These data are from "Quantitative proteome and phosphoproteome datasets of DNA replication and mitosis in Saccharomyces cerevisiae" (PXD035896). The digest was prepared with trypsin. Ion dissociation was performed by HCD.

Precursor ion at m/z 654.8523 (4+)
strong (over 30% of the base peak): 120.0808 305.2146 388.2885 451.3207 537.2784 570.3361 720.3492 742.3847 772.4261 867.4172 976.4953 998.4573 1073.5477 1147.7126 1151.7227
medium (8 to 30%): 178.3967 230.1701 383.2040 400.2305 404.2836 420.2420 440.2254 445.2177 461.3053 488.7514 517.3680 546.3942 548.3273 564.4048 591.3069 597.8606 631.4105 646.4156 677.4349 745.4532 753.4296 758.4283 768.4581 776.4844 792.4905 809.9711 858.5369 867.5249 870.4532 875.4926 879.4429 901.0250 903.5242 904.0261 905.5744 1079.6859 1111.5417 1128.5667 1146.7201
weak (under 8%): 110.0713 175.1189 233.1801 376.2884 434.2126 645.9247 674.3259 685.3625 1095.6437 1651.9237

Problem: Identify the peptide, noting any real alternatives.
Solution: (+304.21)-DGNEFMLK(+304.21)PPHGDGLPQR
Assignment confidence: 0.99
Also possible: none in contention

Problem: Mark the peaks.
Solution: y(1) 175.1189 | y(3) 400.2305 | y(5) 570.3361 | y(6) 685.3625 | y(7) 742.3847 | y(8) 879.4429 | y(8)^2 440.2254 | y(9) 976.4953 | y(9)^2 488.7514 | y(10) 1073.5477 | y(10)^2 537.2784 | y(11)^2 753.4296 | y(12)^2 809.9711 | y(13)^2 875.4926 | b(1) 420.2420 | b(3) 591.3069 | b(4) 720.3492 | b(5) 867.4172 | b(6) 998.4573 | b(7) 1111.5417 | b(8)^2 772.4261 | y(3)-NH3 383.2040 | internal LK(+304.21) 546.3942 | internal MLK(+304.21) 677.4349 | imm(H) 110.0713 | imm(F) 120.0808 | tag ion 305.2146